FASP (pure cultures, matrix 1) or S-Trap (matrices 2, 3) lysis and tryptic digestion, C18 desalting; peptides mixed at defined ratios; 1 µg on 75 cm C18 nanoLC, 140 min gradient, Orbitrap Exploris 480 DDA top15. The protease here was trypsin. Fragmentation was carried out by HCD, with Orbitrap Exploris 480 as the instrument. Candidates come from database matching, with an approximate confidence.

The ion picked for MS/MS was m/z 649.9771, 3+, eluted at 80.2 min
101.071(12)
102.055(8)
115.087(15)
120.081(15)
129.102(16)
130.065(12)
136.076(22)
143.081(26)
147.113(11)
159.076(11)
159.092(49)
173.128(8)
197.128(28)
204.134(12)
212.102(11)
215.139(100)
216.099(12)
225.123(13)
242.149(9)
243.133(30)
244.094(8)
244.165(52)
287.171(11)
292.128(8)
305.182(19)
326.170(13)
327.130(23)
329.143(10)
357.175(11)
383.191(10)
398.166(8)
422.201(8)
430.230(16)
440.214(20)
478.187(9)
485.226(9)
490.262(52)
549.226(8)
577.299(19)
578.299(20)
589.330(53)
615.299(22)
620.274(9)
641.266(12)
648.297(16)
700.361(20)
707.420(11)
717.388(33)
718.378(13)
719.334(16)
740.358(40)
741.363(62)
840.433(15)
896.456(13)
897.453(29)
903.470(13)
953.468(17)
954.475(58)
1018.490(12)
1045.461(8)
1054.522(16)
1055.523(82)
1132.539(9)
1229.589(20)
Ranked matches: {"AAVDAGYAPNDWQVGQTGK": "99%"}
Mods: none; Measured neutral mass: 1946.909 Da
Ion assignments: 589.330 [y6]; 490.262 [y5]; 159.092 [imm(W)]; 717.388 [y7]; 143.081 [b2]; 327.130 [int(PND)]; 136.076 [imm(Y)]; 615.299 [y11(2+)]; 700.361 [y7-NH3]; 1229.589 [y11]; 305.182 [y3]; 719.334 [b8]; 129.102 [y1-H2O]; 648.297 [b7]; 115.087 [a2]; 903.470 [y8]; 101.071 [imm(Q)]; 204.134 [y2]; 1018.490 [y9]; 641.266 [int(PNDWQ)]; 287.171 [y3-H2O]; 147.113 [y1]; 357.175 [b4]; 242.149 [b3]; 1132.539 [y10]; 292.128 [int(AGY)]; 398.166 [int(APND)]; 1045.461 [b11]; 244.094 [int(DAG)]
Apparently also in the isolation window: ELTGGVYFGEPK/2 at m/z 648.83, with 243.133 [b2]; 244.165 [y2]; 430.230 [y4]; 577.299 [y5]; 740.358 [y6]; 896.456 [y8]; 953.468 [y9]; 1054.522 [y10]